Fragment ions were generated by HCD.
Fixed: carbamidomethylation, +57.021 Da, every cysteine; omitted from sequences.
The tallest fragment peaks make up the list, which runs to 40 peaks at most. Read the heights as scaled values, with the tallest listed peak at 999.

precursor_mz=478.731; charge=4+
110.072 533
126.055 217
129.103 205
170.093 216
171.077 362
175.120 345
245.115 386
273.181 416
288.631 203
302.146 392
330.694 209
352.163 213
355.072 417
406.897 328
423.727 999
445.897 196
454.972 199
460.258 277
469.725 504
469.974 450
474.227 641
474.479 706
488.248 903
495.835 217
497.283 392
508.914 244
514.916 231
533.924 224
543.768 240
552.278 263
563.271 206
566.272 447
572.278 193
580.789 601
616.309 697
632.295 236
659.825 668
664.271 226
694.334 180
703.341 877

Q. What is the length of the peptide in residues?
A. Its length is 18 residues.

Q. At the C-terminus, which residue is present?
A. R, that is, arginine.

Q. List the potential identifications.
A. QSPGHSSAGQEGEDTLRR - firm

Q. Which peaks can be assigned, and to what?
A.
- immonium H, 110.072
- y1, 175.120
- b5-18^2+, 245.115
- y4^2+, 273.181
- b6-18^2+, 288.631
- y5^2+, 330.694
- b4-18, 352.163
- y7^2+, 423.727
- precursor-18^4+, 474.227
- precursor-17^4+, 474.479
- y8^2+, 488.248
- y14^3+, 514.916
- y15^3+, 533.924
- y9-17^2+, 543.768
- y9^2+, 552.278
- y16^3+, 566.272
- y10-17^2+, 572.278
- y10^2+, 580.789
- y11^2+, 616.309
- y12^2+, 659.825
- b7-17, 664.271
- y13-18^2+, 694.334
- y13^2+, 703.341

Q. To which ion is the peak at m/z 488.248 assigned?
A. m/z 488.248 corresponds to y8^2+, i.e. the last 8 residues (EGEDTLRR), charge 2+.

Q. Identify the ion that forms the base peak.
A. The peak at m/z 423.727 is y7^2+: the last 7 residues (GEDTLRR), charge 2+.